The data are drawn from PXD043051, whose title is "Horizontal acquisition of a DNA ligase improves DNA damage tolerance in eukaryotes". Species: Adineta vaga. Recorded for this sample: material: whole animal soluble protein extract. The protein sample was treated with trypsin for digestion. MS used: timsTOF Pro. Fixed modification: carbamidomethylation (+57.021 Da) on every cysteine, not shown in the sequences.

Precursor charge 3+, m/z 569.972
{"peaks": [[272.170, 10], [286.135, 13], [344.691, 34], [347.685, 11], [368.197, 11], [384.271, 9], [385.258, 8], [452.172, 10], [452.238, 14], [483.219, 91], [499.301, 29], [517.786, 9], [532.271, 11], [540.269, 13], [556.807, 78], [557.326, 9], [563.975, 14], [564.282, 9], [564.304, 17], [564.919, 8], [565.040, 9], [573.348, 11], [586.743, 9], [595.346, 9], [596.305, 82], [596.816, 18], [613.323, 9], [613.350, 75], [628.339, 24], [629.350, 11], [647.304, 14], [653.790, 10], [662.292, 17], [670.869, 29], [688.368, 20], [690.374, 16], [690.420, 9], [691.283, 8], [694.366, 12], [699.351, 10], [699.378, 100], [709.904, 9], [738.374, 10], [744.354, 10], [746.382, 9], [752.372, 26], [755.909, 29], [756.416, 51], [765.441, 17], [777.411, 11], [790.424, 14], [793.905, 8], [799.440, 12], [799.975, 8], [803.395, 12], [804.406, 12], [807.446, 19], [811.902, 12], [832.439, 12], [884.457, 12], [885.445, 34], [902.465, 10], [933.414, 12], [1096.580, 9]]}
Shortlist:
* QS(-h2o)LGDLPIVDDEIRR (90%)
PTMs: dehydration on S2
Elemental formula: C73H122N22O25
Explained intensity: 59%
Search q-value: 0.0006
Neutral mass: 1706.894 Da
Annotated peaks: y5 2+ 344.69, b4 368.20, b5 483.22, int(PIVDD) 540.27, y9 2+ 556.81, prec-H2O 3+ 563.98, prec-NH3 3+ 564.30, y4 573.35, b6 596.31, y10 2+ 613.35, y11 2+ 670.87, y5 688.37, y12-H2O 2+ 690.37, y12 2+ 699.38, y13 2+ 755.91, y13 2+ isotope 756.42, y14 2+ 790.42, y6 803.40, y7-H2O 884.46, y7-NH3 885.45, y7 902.47